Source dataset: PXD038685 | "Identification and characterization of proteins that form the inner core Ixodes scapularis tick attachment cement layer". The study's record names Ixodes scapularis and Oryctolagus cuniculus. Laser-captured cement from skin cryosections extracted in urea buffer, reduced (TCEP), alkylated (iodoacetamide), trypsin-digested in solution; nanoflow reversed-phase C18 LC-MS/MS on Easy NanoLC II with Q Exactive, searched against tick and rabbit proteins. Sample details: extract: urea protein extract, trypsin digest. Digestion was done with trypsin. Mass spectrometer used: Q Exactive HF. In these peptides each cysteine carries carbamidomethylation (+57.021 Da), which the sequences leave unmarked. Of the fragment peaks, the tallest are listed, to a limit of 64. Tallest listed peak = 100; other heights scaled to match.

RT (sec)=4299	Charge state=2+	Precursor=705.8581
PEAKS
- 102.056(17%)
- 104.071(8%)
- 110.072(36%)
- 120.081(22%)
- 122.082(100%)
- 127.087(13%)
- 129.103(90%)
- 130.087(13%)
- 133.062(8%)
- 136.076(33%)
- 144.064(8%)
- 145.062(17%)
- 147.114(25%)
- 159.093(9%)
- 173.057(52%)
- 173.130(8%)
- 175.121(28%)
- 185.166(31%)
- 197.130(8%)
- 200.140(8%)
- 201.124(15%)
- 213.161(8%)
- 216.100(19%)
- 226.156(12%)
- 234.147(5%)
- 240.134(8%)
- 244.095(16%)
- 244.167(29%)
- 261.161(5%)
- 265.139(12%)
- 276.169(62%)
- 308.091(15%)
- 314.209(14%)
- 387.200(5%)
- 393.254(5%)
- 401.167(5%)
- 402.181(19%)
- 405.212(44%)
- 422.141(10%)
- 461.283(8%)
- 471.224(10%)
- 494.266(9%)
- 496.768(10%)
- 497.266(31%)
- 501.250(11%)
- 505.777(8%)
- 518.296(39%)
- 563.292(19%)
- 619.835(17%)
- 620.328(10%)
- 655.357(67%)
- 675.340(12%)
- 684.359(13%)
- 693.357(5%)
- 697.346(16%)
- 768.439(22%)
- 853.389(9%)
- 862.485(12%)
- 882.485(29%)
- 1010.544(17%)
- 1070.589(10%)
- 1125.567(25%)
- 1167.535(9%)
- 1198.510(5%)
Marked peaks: {"175.121": "y1 +R", "276.169": "y2 +T", "405.212": "y3 +E", "518.296": "y4 +I", "655.357": "y5 +H", "768.439": "y6 +L", "882.485": "y7 +N", "1010.544": "y8 +Q", "505.777": "y8^2+", "1125.567": "y9 +D", "563.292": "y9^2+", "619.835": "y10^2+ +I", "173.057": "b1 +[+43.0058]-E", "401.167": "b3 +ID", "387.200": "y3-18", "496.768": "y8-18^2+", "497.266": "y8-17^2+", "145.062": "a1", "697.346": "prec-17^2+", "216.100": "int(DQ-28)", "244.095": "int(DQ)", "471.224": "int(IDQN)", "102.056": "imm E", "110.072": "imm H"}
Possible identities:
1) [+43.0058]-EIDQNLHIETR (prob. 0.90)
Modified residues: carbamylation on the N-terminus
Formula: C58H95N19O22
Precursor error: +8.3 ppm
Matched intensity: 48%
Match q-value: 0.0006
Precursor neutral mass: 1409.702 Da
Residues the ladder does not order: none